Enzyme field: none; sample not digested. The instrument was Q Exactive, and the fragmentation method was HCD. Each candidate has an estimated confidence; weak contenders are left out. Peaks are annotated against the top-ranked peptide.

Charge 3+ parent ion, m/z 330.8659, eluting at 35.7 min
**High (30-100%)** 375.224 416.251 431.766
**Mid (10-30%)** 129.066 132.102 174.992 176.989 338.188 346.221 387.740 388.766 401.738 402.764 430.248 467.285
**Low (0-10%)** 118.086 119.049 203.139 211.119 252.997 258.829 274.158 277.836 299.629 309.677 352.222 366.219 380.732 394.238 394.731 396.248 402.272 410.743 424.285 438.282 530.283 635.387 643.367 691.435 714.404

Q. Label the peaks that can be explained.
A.
  129.07 b2
  132.10 y1
  203.14 y2
  338.19 b6^2
  394.73 b7^2
  396.25 y6^2
  430.25 b8^2
  431.77 y7^2
  467.29 y8^2
  635.39 y5

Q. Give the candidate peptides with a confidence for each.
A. GAARYRLAL [confident, 99%]

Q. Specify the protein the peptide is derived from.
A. Lymphocyte antigen 75 (LY75, O60449), residues 117 to 125.

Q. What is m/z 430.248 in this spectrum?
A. Ion: b8^2. m/z: 430.248. Corresponds to the first 8 residues (GAARYRLA), charge 2+.